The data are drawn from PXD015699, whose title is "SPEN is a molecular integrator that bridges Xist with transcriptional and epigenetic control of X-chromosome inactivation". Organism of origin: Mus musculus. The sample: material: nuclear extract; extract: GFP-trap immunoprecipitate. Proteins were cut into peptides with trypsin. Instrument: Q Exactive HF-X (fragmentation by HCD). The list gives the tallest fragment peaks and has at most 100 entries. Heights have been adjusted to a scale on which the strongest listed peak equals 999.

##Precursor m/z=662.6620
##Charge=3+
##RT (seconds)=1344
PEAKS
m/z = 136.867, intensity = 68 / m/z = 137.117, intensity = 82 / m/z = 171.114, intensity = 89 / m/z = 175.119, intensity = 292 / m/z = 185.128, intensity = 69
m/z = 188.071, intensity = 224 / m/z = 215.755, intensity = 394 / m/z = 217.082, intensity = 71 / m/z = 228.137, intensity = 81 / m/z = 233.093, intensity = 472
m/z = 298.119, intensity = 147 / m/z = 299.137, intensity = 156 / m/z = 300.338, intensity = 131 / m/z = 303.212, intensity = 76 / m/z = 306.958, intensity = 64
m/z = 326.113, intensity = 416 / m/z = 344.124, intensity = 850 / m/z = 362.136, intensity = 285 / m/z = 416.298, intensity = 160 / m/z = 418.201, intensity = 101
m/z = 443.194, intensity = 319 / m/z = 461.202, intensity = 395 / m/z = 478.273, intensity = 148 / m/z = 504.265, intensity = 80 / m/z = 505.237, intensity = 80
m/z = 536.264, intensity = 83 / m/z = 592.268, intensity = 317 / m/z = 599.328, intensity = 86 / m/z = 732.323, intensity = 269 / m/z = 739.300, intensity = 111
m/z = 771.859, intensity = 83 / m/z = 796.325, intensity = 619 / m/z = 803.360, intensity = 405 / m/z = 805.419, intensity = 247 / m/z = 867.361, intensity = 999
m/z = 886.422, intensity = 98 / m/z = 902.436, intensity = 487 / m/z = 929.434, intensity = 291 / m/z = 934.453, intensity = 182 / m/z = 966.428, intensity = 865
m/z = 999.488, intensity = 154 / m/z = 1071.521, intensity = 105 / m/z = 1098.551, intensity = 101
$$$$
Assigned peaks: 303.212 = y2 | 416.298 = y3 | 805.419 = y6 | 934.453 = y7 | 1071.521 = y8 | 536.264 = y8++ | 771.859 = y12++ | 929.434 = y15++
Top hit: KSEVNDKNHEMEEIRK, probability 90%
Modified residues: none | Molecular formula: C81H136N26O30S | Precursor error: +0.3 ppm | Precursor neutral mass: 1984.964 Da